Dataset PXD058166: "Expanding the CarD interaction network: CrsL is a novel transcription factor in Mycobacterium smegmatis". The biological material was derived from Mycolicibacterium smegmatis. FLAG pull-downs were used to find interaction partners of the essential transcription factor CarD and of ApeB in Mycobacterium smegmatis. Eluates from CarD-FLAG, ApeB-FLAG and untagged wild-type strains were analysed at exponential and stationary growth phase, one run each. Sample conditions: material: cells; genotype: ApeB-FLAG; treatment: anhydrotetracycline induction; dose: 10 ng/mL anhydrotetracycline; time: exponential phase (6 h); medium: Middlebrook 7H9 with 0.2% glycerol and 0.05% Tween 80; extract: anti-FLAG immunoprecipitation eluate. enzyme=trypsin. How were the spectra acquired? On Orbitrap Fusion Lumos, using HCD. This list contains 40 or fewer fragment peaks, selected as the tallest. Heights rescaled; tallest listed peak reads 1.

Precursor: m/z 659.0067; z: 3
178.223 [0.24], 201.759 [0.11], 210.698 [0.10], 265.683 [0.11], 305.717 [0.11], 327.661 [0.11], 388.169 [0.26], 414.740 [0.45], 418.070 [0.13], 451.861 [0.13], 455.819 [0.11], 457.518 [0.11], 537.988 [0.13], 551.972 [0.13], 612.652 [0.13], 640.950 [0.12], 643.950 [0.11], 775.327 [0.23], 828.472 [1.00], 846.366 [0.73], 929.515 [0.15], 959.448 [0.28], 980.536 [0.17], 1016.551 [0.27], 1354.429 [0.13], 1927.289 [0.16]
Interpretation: C(+57.02)RIC(+57.02)NAALSTPQAIMLR, probability 90%
Formula: C81H143N27O24S3; Precursor mass error: +1.1 ppm; Explained intensity: 59%; Cleavages seen: 5 of 16; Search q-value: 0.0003
Fragment ions: y7 828.47, b7 846.37, y7^2 414.74, b8 959.45, y9 1016.55, b6^2 388.17, b6 775.33, y8 929.52